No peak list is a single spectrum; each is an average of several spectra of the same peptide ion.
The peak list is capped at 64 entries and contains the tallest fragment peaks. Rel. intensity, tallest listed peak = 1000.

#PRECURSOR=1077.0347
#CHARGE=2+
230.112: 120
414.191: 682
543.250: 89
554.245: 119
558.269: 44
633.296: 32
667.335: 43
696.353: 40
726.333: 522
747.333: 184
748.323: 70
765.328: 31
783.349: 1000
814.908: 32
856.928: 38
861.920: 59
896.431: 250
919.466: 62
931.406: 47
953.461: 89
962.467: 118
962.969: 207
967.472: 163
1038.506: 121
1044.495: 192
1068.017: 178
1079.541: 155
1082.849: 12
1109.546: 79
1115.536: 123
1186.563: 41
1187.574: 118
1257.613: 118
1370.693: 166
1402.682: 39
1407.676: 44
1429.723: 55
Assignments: 783.349: y8 | 414.191: y4 | 726.333: y7 | 896.431: y9 | 962.969: b19++ isotope | 1044.495: b9 | 747.333: b6 | 1068.017: parent-H2O++ | 1370.693: b13 | 967.472: y10 | 1115.536: b10 | 1038.506: y11 | 230.112: y2 | 962.467: b19++ | 1257.613: b12 | 953.461: b19-H2O++ | 1109.546: y12 | 861.920: b17-NH3++ | 931.406: b8 | 558.269: b10++ | 1186.563: b11 | 633.296: b5 | 765.328: y8-H2O
Proposed sequence: RPTDYNPSLAAALGPSQPSPN (confident)
Elemental formula: C93H145N27O32
Theoretical neutral mass: 2152.0549 Da
Explained intensity: 83%
Backbone bonds with an ion: 11 of 20

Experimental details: The biological source of the sample is Zea mays. How were the ions fragmented? By CID.